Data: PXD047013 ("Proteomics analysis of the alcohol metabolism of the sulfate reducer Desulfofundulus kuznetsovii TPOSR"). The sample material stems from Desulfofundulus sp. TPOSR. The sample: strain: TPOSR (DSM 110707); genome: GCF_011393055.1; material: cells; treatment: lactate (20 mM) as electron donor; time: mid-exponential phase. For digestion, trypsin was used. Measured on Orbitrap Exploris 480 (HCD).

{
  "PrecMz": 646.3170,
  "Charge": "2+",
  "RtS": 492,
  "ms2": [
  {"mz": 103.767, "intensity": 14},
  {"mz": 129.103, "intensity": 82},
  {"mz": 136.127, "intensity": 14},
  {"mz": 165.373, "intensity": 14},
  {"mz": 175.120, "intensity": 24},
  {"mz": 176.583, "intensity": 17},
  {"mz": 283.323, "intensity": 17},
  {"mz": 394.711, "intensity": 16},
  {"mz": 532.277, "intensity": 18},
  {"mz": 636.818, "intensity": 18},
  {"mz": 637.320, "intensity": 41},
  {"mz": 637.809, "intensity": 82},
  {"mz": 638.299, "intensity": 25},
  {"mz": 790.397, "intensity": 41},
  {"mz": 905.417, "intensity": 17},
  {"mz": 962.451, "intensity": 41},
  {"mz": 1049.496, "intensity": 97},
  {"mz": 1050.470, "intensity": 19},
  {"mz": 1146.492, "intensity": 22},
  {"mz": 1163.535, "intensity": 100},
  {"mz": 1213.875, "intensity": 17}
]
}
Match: KNSGDSLNEATR (99%)
Chemical formula: C50H86N18O22 | Monoisotopic mass: 1290.6164 Da | Backbone bonds with an ion: 6 of 11 | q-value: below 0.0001 | Residues the ladder does not order: S6-T11
Ion assignments:
175.120 y1
637.320 parent-H2O(2+)
637.809 parent-NH3(2+)
790.397 y7
905.417 y8
962.451 y9
1049.496 y10
1146.492 y11-NH3
1163.535 y11